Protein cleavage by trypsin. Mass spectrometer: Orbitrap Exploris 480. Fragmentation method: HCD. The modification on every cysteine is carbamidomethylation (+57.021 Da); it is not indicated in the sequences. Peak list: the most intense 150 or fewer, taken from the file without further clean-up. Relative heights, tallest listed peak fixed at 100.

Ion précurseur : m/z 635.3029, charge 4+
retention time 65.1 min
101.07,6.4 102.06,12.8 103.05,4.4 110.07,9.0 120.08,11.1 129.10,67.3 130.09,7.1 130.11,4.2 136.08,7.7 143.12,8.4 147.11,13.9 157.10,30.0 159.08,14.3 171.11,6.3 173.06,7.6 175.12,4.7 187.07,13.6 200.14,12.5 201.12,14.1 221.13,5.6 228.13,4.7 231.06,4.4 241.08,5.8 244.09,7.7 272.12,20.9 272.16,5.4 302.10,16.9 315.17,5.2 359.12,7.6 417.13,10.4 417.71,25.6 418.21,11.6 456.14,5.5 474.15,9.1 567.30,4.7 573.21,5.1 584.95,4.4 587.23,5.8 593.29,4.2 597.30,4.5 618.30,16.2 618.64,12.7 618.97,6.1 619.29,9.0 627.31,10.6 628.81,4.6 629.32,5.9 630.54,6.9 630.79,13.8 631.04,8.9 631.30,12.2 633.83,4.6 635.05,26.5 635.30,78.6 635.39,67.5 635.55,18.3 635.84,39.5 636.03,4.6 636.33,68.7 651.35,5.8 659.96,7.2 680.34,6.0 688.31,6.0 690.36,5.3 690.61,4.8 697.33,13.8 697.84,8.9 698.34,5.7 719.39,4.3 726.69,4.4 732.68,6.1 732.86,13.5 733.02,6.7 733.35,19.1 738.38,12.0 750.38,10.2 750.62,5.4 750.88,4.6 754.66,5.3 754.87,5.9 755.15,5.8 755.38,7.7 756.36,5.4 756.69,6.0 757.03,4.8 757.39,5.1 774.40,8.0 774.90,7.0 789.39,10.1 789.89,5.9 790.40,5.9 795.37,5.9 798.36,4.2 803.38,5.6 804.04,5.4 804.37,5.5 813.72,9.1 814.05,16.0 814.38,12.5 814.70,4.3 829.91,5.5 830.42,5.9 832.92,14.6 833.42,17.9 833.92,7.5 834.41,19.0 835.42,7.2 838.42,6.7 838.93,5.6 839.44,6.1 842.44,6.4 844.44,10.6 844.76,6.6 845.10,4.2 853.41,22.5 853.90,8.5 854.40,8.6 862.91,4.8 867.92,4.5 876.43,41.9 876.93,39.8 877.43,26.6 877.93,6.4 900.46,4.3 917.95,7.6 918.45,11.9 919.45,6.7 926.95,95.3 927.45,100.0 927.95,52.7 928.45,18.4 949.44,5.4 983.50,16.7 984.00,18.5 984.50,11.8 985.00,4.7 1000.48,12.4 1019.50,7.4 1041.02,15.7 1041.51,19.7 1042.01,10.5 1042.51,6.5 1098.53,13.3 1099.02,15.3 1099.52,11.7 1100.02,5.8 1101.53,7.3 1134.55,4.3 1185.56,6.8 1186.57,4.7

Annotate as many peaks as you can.
147.11 = y1 +K; 834.41 = y6; 417.71 = y6++; 949.44 = y7 +D; 1185.56 = y9 +HV; 593.29 = y9++; 628.81 = y10++ +A; 697.33 = y11++ +H; 732.86 = y12++ +A; 789.39 = y13++ +L; 832.92 = y14++ +S; 876.43 = y15++ +S; 926.95 = y16++ +T; 618.30 = y16+++; 983.50 = y17++ +I; 1041.02 = y18++ +D; 1098.53 = y19++ +D; 732.68 = y19+++; 756.36 = y20+++ +A; 813.72 = y22+++ +GD; 157.10 = b2 +VG; 272.12 = b3 +D; 573.21 = b6 +ADD; 130.09 = y1-NH3; 917.95 = y16-H2O++; 918.45 = y16-NH3++; 129.10 = a2; 630.79 = precursor-H2O++++; 631.04 = precursor-NH3++++; 635.30 = precursor++++; 159.08 = int DA-CO; 173.06 = int GD; 187.07 = int DA; 201.12 = int SL; 231.06 = int DD; 244.09 = int GDA; 272.16 = int SLA; 302.10 = int DAD; 359.12 = int GDAD; 417.13 = int DADD; 102.06 = immonium E; 110.07 = immonium H; 130.11 = a2 isotope; 418.21 = y6++ isotope; 618.64 = y16+++ isotope; 618.97 = y16+++ 2nd isotope; 631.30 = precursor-NH3++++ isotope; 697.84 = y11++ isotope; 698.34 = y11++ 2nd isotope; 733.02 = y19+++ isotope; 733.35 = y12++ isotope; 789.89 = y13++ isotope; 790.40 = y13++ 2nd isotope; 814.05 = y22+++ isotope; 814.38 = y22+++ 2nd isotope; 833.42 = y14++ isotope; 833.92 = y14++ 2nd isotope; 835.42 = y6 isotope; 876.93 = y15++ isotope; 877.43 = y15++ 2nd isotope; 877.93 = y15++ 3rd isotope; 927.45 = y16++ isotope; 927.95 = y16++ 2nd isotope; 928.45 = y16++ 3rd isotope; 984.00 = y17++ isotope; 984.50 = y17++ 2nd isotope; 985.00 = y17++ 3rd isotope; 1041.51 = y18++ isotope; 1042.01 = y18++ 2nd isotope; 1042.51 = y18++ 3rd isotope; 1099.02 = y19++ isotope; 1099.52 = y19++ 2nd isotope; 1100.02 = y19++ 3rd isotope; 1186.57 = y9 isotope

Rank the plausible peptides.
VGDADDITSSLAHAHVDWRETDK (near certain, 99%)